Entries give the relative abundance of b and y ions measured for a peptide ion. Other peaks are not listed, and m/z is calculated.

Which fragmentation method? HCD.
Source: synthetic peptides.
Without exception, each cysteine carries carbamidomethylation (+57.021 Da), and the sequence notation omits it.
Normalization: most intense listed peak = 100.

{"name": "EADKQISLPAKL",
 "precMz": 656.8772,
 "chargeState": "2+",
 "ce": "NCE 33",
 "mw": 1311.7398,
 "peak_mz": [1112.667,1053.557,997.640,982.520,885.468,869.545,772.384,741.487,685.352,628.403,592.356,572.267,556.837,541.371,499.324,491.764,444.209,428.287,386.695,331.234,316.114,260.197,201.087,132.102],
 "abundance": [3,7,4,2,19,12,14,12,21,18,6,25,4,10,9,1,9,100,4,14,7,69,4,2],
 "ion": ["y10","b10","y9","b9","b8","y8","b7","y7","b6","y6","y11²⁺","b5","y10²⁺","y5","y9²⁺","b9²⁺","b4","y4","b7²⁺","y3","b3","y2","b2","y1"]}

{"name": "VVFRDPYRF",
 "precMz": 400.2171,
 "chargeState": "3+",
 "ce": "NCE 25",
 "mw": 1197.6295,
 "peak_mz": [697.330,582.303,550.288,500.754,427.219,199.144],
 "abundance": [2,14,66,100,10,5],
 "ion": ["y5","y4","y8²⁺","y7²⁺","y6²⁺","b2"]}

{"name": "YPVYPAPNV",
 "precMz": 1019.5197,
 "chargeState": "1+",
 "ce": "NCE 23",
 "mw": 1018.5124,
 "peak_mz": [902.441,856.456,759.404,691.345,660.335,620.308,523.255,497.272,360.192,329.182,261.123],
 "abundance": [5,5,3,60,35,4,16,100,9,29,2],
 "ion": ["b8","y8","y7","b6","y6","b5","b4","y5","b3","y3","b2"]}

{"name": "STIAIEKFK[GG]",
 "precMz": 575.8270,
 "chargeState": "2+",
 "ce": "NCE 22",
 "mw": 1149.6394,
 "peak_mz": [962.567,890.498,849.483,778.446,743.430,665.362,615.335,536.319,532.311,486.292,481.787,425.245,408.224,389.727,373.208,302.171,261.156,189.087],
 "abundance": [19,13,100,84,3,91,6,23,2,24,52,3,13,4,66,27,16,18],
 "ion": ["y7","b8","y6","y5","b7","y4","b6","y3","y8²⁺","b5","y7²⁺","y6²⁺","y2","y5²⁺","b4","b3","y1","b2"]}

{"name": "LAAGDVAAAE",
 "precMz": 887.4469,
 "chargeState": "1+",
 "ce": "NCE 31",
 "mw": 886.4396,
 "peak_mz": [703.326,669.357,598.320,527.282,460.240,428.214,313.187,256.166,219.098,185.128,148.060],
 "abundance": [26,44,74,73,11,100,21,42,14,34,46],
 "ion": ["y8","b8","b7","b6","y5","b5","b4","b3","y2","b2","y1"]}

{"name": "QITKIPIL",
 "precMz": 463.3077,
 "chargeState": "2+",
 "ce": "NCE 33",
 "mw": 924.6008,
 "peak_mz": [794.513,684.465,681.429,584.377,455.323,397.760,342.239,341.218,245.186,242.150,132.102],
 "abundance": [7,22,19,17,12,8,97,7,34,12,100],
 "ion": ["b7","y6","b6","b5","y4","b7²⁺","y3","b6²⁺","y2","b2","y1"]}

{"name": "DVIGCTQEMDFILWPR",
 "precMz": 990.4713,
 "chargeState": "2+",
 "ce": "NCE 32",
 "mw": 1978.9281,
 "peak_mz": [1652.756,1595.734,1435.704,1334.656,1296.524,1206.598,1077.555,946.515,903.388,831.488,774.345,684.419,646.286,571.335,545.239,458.251,385.208,328.187,272.172,215.103,175.119],
 "abundance": [34,9,39,26,4,39,33,31,5,37,3,19,3,40,4,65,9,14,100,38,22],
 "ion": ["y13","y12","y11","y10","b11","y9","y8","y7","b8","y6","b7","y5","b6","y4","b5","y3","b4","b3","y2","b2","y1"]}

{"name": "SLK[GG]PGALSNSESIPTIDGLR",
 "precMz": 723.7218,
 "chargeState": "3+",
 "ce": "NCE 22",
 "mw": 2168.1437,
 "peak_mz": [1398.722,1285.638,1198.606,1187.627,1100.595,985.021,982.532,971.552,912.971,884.520,868.489,863.952,855.457,781.457,771.436,699.865,674.383,668.373,651.338,643.323,599.807,573.336,535.285,460.251,443.261,442.764,386.222,345.224,201.123],
 "abundance": [9,4,2,1,3,4,1,10,1,4,2,24,4,4,100,16,3,3,1,11,6,2,2,2,26,2,37,2,2],
 "ion": ["b13","b12","b11","y11","y10","y18²⁺","b9","y9","b17²⁺","y8","b8","y17²⁺","b16²⁺","b7","y7","b13²⁺","y6","b6","y12²⁺","b12²⁺","b11²⁺","y5","b10²⁺","y4","b3","y8²⁺","y7²⁺","y3","b2"]}

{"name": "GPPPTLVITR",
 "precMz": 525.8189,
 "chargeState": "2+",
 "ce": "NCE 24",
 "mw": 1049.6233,
 "peak_mz": [896.556,799.504,702.451,563.319,497.308,488.319,448.782,389.251,252.134,155.081],
 "abundance": [100,41,2,1,4,3,47,1,15,43],
 "ion": ["y8","y7","y6","b6","y9²⁺","y4","y8²⁺","y3","b3","b2"]}

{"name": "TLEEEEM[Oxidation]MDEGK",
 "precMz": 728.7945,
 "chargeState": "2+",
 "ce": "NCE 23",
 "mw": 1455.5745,
 "peak_mz": [1253.455,1242.450,1124.412,1113.407,1009.385,984.365,878.345,855.322,731.309,726.280,678.271,621.729,602.267,579.244,492.686,473.224,448.204,344.182,333.177,215.139,204.134,147.113],
 "abundance": [7,100,5,55,6,32,5,34,7,21,10,35,8,6,4,14,18,32,6,80,20,4],
 "ion": ["b10","y10","b9","y9","b8","y8","b7","y7","b6","y6","y11²⁺","y10²⁺","b5","y5","y8²⁺","b4","y4","b3","y3","b2","y2","y1"]}

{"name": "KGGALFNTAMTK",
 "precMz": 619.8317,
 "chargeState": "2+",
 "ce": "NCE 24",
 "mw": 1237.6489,
 "peak_mz": [1110.561,1092.551,1053.540,996.518,991.503,925.481,860.462,812.397,789.425,688.378,665.329,574.335,551.286,546.779,450.238,430.735,427.266,395.216,379.201,314.182,248.160,186.124,147.113],
 "abundance": [100,32,22,6,51,23,33,42,9,2,20,13,4,10,8,3,18,3,17,9,52,8,24],
 "ion": ["y11","b11","y10","y9","b10","y8","b9","y7","b8","b7","y6","b6","y5","b11²⁺","y4","b9²⁺","b5","b8²⁺","y3","b4","y2","b2","y1"]}

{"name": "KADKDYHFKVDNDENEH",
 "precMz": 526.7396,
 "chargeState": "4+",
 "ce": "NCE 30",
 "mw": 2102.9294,
 "peak_mz": [1005.479,971.370,872.302,853.394,831.345,773.831,757.275,692.300,674.338,659.285,643.232,635.606,623.770,616.825,597.264,567.291,558.288,550.236,528.205,526.251,516.223,503.243,461.869,429.709,399.162,315.166,285.119,156.077],
 "abundance": [9,12,13,6,7,7,19,17,22,39,31,14,28,11,12,7,18,6,30,10,41,13,19,9,30,11,15,100],
 "ion": ["b8","y8","y7","b14²⁺","y13²⁺","y12²⁺","y6","y11²⁺","b11²⁺","y16³⁺","y5","y15³⁺","y10²⁺","b10²⁺","y14³⁺","b9²⁺","b5","y9²⁺","y4","b13³⁺","y12³⁺","b8²⁺","y11³⁺","b7²⁺","y3","b3","y2","y1"]}

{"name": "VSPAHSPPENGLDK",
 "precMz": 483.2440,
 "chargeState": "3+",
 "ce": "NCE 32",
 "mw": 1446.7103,
 "peak_mz": [1093.527,956.468,869.436,773.394,772.384,675.331,674.828,631.312,582.786,579.289,547.267,546.288,435.222,432.245,262.140,187.108,147.113],
 "abundance": [6,42,100,10,31,27,27,45,6,5,34,13,17,8,11,44,25],
 "ion": ["y10","y9","y8","b8","y7","y6","y13²⁺","y12²⁺","y11²⁺","b6","y10²⁺","y5","y8²⁺","y4","y2","b2","y1"]}

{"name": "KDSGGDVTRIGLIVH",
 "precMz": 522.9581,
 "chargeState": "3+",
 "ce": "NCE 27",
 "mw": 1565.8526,
 "peak_mz": [719.886,706.399,662.373,656.865,618.857,600.323,590.346,560.231,543.781,538.335,504.322,458.728,368.229,331.161,255.145,244.129,156.077],
 "abundance": [81,63,39,44,8,16,3,8,2,4,19,2,2,2,18,6,100],
 "ion": ["y14²⁺","b14²⁺","y13²⁺","b13²⁺","y12²⁺","b12²⁺","y11²⁺","b6","b11²⁺","y5","y9²⁺","b9²⁺","y3","b3","y2","b2","y1"]}